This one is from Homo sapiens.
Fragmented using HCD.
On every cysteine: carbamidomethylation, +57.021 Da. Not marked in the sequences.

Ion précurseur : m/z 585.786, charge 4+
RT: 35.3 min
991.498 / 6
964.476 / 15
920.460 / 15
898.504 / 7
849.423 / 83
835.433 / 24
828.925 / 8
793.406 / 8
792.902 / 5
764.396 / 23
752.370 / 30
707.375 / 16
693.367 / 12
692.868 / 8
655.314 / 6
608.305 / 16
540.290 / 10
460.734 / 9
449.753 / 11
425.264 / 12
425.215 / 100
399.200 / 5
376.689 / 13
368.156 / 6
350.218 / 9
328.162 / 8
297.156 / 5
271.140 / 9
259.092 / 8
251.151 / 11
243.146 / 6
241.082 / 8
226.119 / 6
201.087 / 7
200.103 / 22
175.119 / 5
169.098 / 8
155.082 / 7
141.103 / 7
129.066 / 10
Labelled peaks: 175.12 y_1, 425.26 y_3, 540.29 y_4, 655.31 y_5, 328.16 y_5^2, 752.37 y_6, 376.69 y_6^2, 849.42 y_7, 425.22 y_7^2, 920.46 y_8, 460.73 y_8^2, 991.50 y_9, 251.15 b_2, 350.22 b_3, 608.31 b_5, 707.38 b_6, 764.40 b_7, 835.43 b_8, 964.48 b_9, 129.07 internal GA, 141.10 internal AP-CO, 169.10 internal AP, 200.10 internal AGA, 201.09 internal AE, 241.08 internal EE-H2O, 259.09 internal EE, 271.14 internal AGAA
Likeliest peptide: IHVEEVGAEEGAGAAAPPDDHLR (confidence 99%)
Modifications: none
Molecular formula: C99H154N30O36
Calculated mass: 2339.1142 Da
Intensity explained: 84%
Species: Homo sapiens
Neutral mass: 2339.115 Da
Stretches of unproven order: I1-H2, E10-A14, H21-L22